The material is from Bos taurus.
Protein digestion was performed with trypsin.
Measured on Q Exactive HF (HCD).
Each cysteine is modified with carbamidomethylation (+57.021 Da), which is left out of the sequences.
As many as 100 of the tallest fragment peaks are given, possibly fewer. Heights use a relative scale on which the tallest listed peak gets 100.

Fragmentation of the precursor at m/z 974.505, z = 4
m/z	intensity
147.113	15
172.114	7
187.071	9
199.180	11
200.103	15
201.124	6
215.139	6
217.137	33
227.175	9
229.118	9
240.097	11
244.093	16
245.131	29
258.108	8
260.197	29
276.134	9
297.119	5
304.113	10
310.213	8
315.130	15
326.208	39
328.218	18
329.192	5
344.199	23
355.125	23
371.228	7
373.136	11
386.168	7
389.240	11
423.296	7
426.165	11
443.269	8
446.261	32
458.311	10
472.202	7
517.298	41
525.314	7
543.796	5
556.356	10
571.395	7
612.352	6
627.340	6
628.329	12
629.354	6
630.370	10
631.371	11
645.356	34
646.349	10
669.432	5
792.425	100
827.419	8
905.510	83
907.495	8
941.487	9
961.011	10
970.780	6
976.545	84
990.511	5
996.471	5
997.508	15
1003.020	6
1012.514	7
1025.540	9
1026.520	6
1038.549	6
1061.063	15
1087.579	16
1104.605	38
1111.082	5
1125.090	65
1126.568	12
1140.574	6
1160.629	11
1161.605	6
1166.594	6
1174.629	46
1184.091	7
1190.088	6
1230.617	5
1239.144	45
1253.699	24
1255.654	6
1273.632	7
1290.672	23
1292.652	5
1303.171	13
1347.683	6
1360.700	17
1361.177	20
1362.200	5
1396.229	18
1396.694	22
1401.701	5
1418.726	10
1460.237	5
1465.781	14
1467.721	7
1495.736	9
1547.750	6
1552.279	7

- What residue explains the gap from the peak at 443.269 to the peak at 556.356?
  Between the peaks lies a gap of 113.087, matching leucine or isoleucine (L/I), for which the residue mass is 113.084.

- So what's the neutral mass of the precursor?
  Computed: 3893.991 Da. Method: (m/z − 1.00728) × 4.

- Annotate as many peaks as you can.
  147.113  y1 +K
260.197  y2 +L
389.240  y3 +E
446.261  y4 +G
517.298  y5 +A
645.356  y6 +Q
792.425  y7 +F
905.510  y8 +L
976.545  y9 +A
1104.605  y10 +Q
1290.672  y12 +DA
1418.726  y13 +Q
245.131  b2 +ML
344.199  b3 +V
443.269  b4 +V
556.356  b5 +L
669.432  b6 +L
1253.699  b11
1465.781  b13 +PD
961.011  b17++
1025.540  b18++ +E
1061.063  b19++ +A
1125.090  b20++ +Q
1174.629  b21++ +V
1239.144  b22++ +E
1303.171  b23++ +Q
1360.700  b24++ +D
1460.237  b26++ +AQ
1495.736  b27++ +A
997.508  b27+++
1552.279  b28++ +L
371.228  y3-H2O
627.340  y6-H2O
628.329  y6-NH3
1087.579  y10-NH3
543.796  y10-H2O++
1273.632  y12-NH3
1401.701  y13-NH3
1230.617  b22-NH3++
217.137  a2
187.071  internal DA
199.180  internal LL-CO
200.103  internal QA
201.124  internal ID-CO
227.175  internal LL
229.118  internal ID
240.097  internal EQ-H2O
244.093  internal QD
258.108  internal EQ
276.134  internal FQ
315.130  internal QDA
355.125  internal EQD-H2O
373.136  internal EQD
386.168  internal DAQA
472.202  internal VEQD

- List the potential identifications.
  MLVVLLQANRDPDARIDEAQVEQDAQALFQAGELK, confident

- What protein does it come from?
  Annexin A5 (ANXA5, P81287), residues 152 to 186.

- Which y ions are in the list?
  y1, y2, y3, y4, y5, y6, y7, y8, y9, y10, y12 and y13.